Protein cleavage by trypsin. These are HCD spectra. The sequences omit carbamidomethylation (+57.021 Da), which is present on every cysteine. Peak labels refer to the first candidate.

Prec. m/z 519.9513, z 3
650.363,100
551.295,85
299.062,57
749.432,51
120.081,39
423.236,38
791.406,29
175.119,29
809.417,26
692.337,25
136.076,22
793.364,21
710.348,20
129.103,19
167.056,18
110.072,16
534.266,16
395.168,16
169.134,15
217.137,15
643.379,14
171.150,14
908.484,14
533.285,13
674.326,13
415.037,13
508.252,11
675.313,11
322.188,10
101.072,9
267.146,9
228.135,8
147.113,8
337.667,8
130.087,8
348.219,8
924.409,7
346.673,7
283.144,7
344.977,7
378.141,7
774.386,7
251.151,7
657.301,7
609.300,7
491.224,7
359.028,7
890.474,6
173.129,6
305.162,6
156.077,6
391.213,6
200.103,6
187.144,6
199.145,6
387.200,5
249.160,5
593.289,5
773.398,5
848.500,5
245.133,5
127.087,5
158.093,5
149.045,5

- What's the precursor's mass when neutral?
  1556.832 Da [(m/z − 1.00728) × 3].

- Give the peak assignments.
  101.072 = a1; 110.072 = Imm-H; 120.081 = Imm-F; 158.093 = y1-NH3; 171.150 = internal VV-CO; 175.119 = y1; 199.145 = internal VV; 228.135 = internal VQ; 251.151 = internal HI; 267.146 = y4-H2O²⁺; 305.162 = y2-NH3; 322.188 = y2; 346.673 = b6-H2O²⁺; 378.141 = b3-NH3; 395.168 = b3; 423.236 = y3; 491.224 = b4-NH3; 508.252 = b4; 533.285 = y4-H2O; 534.266 = y4-NH3; 551.295 = y4; 609.300 = b5; 650.363 = y5; 692.337 = b6-H2O; 710.348 = b6; 749.432 = y6; 791.406 = b7-H2O; 809.417 = b7; 848.500 = y7; 890.474 = b8-H2O; 908.484 = b8

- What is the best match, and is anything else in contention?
  1. QEHITTVVVQTFR (prob. 0.99)